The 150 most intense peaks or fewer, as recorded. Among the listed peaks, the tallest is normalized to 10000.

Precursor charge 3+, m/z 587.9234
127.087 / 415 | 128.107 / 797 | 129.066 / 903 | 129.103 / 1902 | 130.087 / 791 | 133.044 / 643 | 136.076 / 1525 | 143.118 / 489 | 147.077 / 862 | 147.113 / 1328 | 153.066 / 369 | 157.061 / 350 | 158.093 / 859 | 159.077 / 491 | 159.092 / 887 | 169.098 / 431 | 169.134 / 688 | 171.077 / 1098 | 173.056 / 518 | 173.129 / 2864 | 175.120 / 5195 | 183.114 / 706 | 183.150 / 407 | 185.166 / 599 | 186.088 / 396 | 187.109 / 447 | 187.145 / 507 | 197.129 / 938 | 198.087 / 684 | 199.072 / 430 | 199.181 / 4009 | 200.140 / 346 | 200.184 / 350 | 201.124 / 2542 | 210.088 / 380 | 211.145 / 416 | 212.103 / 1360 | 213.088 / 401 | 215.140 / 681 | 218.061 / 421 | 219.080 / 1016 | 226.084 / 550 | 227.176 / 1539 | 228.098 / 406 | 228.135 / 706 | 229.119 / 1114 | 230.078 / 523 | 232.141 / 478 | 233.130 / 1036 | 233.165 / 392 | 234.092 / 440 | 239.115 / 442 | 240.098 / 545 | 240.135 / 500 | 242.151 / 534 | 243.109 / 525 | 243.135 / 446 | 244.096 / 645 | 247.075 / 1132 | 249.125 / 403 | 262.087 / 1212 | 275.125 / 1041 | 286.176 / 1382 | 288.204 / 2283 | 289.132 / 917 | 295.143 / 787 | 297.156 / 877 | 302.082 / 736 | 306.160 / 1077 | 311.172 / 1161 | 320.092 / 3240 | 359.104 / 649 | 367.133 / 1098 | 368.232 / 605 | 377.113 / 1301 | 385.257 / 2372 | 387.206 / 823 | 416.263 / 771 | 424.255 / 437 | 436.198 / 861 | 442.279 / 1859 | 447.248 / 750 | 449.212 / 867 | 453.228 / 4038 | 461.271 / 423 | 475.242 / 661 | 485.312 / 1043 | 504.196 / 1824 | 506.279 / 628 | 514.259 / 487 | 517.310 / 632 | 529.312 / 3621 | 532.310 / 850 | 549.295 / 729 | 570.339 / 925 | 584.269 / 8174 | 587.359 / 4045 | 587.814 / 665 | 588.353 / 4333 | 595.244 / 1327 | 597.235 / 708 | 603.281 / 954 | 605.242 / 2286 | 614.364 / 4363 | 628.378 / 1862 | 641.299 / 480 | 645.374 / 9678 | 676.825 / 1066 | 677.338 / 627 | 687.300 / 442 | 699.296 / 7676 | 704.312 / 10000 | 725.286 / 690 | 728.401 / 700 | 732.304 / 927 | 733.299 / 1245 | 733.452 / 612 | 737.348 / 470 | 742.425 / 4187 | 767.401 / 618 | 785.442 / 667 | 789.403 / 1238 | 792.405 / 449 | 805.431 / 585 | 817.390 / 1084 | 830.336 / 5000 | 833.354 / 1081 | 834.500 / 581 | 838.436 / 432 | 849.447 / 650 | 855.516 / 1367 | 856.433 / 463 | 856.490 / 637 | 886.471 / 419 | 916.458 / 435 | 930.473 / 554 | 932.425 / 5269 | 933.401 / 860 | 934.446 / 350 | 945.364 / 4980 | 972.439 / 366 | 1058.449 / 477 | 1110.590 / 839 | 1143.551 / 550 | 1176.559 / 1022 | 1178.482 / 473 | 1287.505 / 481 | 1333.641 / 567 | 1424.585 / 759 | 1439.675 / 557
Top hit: VTHHNDLDMDMFMR
Certainty: 99%
Mods: none | Formula: C73H112N22O23S3 | Precursor mass error: +2.9 ppm | Intensity explained: 35% | Species: Sordaria macrospora | Measured neutral mass: 1760.748 Da
What each peak is: y_1-NH3 (158.093) | a_2 (173.129) | y_1 (175.120) | b_2-H2O (183.114) | b_2 (201.124) | b_4-H2O(2+) (229.119) | y_2-NH3 (289.132) | b_5(2+) (295.143) | y_2 (306.160) | y_3-NH3 (436.198) | a_4 (447.248) | y_3 (453.228) | b_4 (475.242) | internal HHND (504.196) | y_4 (584.269) | y_5 (699.296) | b_6 (704.312) | a_7 (789.403) | b_7 (817.390) | y_6 (830.336) | b_8 (932.425) | y_7 (945.364) | y_8 (1058.449) | b_10 (1178.482) | y_11 (1424.585)

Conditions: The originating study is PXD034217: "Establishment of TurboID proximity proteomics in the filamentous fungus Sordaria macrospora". Taxon: Sordaria macrospora. Conditions of this sample: material: mycelium; medium: Sordaria Westergaard's medium with 50 nM biotin and 40 mg/L arginine; time: 4 days growth; treatment: biotin boost 10 µM, 30 min; extract: biotin affinity purification (Strep-Tactin). Digestion enzyme: trypsin. Instrument = Q Exactive HF. Fragments with a clear isotope pattern were recalculated as singly charged ions.